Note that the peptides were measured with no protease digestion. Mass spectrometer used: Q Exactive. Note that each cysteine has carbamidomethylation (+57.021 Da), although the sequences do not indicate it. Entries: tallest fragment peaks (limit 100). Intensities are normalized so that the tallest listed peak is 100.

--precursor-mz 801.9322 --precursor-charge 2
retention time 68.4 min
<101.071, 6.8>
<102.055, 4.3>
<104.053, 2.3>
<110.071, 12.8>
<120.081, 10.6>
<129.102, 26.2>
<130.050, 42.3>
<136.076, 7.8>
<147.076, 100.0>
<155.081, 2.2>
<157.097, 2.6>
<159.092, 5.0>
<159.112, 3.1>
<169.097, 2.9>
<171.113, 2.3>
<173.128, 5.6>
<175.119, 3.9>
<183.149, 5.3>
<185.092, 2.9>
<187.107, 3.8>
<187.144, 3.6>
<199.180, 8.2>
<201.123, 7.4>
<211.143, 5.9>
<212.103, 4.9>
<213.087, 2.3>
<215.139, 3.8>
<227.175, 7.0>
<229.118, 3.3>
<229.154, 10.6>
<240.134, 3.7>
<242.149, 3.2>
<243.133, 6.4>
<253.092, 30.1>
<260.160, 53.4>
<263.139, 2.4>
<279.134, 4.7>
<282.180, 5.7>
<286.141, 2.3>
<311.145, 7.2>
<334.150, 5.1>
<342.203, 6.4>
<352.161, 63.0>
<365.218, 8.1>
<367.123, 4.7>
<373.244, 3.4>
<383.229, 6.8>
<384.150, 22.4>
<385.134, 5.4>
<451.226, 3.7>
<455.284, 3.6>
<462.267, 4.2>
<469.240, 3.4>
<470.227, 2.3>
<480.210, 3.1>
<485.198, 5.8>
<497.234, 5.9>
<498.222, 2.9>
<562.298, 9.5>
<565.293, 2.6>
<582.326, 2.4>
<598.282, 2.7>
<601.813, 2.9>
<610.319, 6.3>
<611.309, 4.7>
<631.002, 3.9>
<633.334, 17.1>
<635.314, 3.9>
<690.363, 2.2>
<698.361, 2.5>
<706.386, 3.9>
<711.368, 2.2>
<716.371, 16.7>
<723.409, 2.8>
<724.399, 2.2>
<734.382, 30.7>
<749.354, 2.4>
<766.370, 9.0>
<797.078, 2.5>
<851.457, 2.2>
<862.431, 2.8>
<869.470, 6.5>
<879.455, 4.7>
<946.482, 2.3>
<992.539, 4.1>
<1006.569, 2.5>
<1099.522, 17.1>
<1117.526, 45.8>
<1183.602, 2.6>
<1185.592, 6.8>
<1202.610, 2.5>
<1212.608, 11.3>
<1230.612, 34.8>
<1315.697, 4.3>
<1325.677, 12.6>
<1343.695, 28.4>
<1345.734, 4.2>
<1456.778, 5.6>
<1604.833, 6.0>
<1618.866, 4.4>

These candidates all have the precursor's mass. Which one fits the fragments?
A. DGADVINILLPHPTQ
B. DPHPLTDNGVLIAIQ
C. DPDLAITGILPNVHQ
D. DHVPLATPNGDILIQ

The answer is D.

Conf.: 90%
What each peak is:
101.071 immonium Q
110.071 immonium H
130.050 y1-NH3
147.076 y1
183.149 PL-CO internal
199.180 IL-CO internal
201.123 DI-CO internal
211.143 PL internal
212.103 PN internal
227.175 IL internal
229.118 DI internal
242.149 y2-H2O
243.133 y2-NH3
253.092 b2
260.160 y2
282.180 PLA internal
286.141 GDI internal
334.150 b3-H2O
342.203 DIL internal
352.161 b3
373.244 y3
383.229 PLAT internal
384.150 PNGD internal
455.284 DILI internal
497.234 PNGDI internal
562.298 b5
610.319 PNGDIL internal
633.334 b6
706.386 a7
716.371 b7-H2O
734.382 b7
851.457 y8-H2O
869.470 y8
1099.522 b11-H2O
1117.526 b11
1202.610 a12
1212.608 b12-H2O
1230.612 b12
1315.697 a13
1325.677 b13-H2O
1343.695 b13
1456.778 b14